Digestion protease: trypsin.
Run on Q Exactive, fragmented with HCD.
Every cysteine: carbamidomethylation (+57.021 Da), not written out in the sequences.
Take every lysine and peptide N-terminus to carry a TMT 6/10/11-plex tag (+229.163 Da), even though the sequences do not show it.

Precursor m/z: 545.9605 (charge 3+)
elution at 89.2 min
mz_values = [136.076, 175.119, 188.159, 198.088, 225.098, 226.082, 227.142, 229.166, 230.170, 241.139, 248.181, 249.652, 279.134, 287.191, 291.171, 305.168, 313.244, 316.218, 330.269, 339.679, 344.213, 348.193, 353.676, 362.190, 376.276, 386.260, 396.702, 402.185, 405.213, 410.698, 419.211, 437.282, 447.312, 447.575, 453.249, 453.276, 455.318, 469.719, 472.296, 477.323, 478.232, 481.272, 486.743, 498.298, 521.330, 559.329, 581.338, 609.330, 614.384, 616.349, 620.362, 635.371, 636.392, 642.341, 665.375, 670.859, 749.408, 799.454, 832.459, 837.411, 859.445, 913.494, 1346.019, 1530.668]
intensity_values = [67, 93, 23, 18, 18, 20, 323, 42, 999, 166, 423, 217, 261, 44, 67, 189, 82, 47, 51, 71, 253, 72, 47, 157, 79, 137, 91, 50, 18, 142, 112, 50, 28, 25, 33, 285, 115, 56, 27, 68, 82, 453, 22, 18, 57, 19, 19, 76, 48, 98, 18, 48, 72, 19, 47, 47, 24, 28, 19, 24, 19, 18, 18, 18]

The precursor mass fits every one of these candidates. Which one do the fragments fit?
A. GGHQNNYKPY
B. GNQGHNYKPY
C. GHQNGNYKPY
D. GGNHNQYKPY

A.

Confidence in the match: 99%
What each peak is:
136.076,Imm-Y
230.170,tag ion
241.139,b(3)^2
279.134,y(2)
287.191,b(1)
305.168,b(4)^2
316.218,a(2)
344.213,b(2)
353.676,b(5)-17^2
362.190,b(5)^2
410.698,b(6)-17^2
419.211,b(6)^2
453.276,a(3)
481.272,b(3)
581.338,a(4)
609.330,b(4)
635.371,int. NYK
636.392,y(3)
670.859,b(8)-17^2
749.408,int. NNYK
799.454,y(4)
837.411,b(6)
913.494,y(5)